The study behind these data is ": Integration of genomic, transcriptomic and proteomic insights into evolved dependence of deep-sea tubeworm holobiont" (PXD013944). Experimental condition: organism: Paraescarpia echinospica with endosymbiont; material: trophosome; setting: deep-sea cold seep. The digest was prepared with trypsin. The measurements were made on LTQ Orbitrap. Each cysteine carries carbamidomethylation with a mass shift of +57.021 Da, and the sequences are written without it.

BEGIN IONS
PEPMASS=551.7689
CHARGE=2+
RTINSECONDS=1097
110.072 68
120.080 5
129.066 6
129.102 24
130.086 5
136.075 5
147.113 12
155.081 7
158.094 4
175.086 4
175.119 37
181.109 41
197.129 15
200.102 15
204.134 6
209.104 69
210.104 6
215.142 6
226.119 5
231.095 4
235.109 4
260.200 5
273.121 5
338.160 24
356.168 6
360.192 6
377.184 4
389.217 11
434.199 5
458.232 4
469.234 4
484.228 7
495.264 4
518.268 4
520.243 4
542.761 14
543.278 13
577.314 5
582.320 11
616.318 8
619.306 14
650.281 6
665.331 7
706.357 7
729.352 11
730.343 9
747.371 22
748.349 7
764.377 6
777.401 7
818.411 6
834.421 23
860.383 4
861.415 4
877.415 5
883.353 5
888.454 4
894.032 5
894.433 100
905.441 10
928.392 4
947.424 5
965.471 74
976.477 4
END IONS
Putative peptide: HAFQTEVDR [very high, 99%]
Molecular formula: C47H71N15O16 | Calculated monoisotopic mass: 1101.5203 Da | Bond coverage: 6 of 8 | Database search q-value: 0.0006
Explained peaks:
894.43 → y_7
965.47 → y_8
209.10 → b_2
110.07 → imm. H
181.11 → a_2
175.12 → y_1
338.16 → b_3-H2O
747.37 → y_6
542.76 → precursor-H2O++
619.31 → y_5
729.35 → y_6-H2O
389.22 → y_3
730.34 → y_6-NH3
484.23 → b_4
356.17 → b_3
120.08 → imm. F
273.12 → y_2-NH3
158.09 → y_1-NH3
377.18 → int FQT